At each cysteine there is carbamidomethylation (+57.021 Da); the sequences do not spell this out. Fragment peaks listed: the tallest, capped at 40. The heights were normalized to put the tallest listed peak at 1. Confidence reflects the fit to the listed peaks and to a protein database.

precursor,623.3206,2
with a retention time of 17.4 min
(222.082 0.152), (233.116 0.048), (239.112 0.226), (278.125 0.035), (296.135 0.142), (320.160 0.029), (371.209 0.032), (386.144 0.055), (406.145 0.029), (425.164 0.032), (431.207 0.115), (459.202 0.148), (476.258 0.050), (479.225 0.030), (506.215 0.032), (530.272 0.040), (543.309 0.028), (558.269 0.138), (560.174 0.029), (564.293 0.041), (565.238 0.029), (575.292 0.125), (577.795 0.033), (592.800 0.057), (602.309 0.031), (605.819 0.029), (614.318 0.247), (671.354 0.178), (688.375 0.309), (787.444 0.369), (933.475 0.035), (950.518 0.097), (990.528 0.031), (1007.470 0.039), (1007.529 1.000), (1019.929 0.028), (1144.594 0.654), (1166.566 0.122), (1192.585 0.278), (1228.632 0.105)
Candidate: THGYVINQSAR - very high, 99%
Modified residues: none; Theoretical neutral mass: 1244.6262 Da; Error: +0.4 ppm; Bonds covered: 6 of 10; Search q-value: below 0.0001; Source protein: LacI-family transcriptional regulator SucR (CCNA_01195, A0A0H3C7J3); Protein positions: 53-63
Assigned peaks:
239.11,b2
278.13,b3-H2O
296.14,b3
320.16,int(GYV)
431.21,a4
459.20,b4
530.27,a5
558.27,b5
575.29,y5
614.32,p-H2O++
671.35,b6
688.38,y6
787.44,y7
933.48,y8-NH3
950.52,y8
1007.53,y9
1144.59,y10

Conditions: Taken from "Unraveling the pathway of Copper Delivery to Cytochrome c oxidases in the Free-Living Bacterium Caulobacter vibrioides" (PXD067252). Organism: Caulobacter vibrioides NA1000. The protease used was trypsin. Instrument for these spectra: timsTOF Pro.